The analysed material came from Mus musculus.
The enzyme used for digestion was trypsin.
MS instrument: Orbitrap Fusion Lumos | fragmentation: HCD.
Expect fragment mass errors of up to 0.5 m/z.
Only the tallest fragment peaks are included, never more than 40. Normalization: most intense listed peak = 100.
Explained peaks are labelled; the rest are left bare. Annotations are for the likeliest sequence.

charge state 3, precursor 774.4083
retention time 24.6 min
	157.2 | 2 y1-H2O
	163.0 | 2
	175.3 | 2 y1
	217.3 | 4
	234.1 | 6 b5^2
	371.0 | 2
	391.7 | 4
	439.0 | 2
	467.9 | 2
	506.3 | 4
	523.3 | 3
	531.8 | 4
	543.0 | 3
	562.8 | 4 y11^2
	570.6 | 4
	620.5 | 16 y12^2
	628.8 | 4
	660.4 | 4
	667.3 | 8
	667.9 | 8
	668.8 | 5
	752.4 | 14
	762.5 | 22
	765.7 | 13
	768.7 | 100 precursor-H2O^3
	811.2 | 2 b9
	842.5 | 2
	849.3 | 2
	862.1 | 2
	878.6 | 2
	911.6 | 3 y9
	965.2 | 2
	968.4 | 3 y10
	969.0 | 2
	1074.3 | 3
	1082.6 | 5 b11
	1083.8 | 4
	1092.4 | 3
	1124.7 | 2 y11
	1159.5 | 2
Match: RPAAAASADRDDRGPPTSVAALR
Estimated probability: 0.90
Chemical formula: C95H161N35O33
Error: +1.5 ppm
Bond coverage: 7 of 22
Precursor neutral mass: 2320.203 Da
Residues whose order the peaks leave open: R1-A5, A6-D9, R10-D11, P15-L22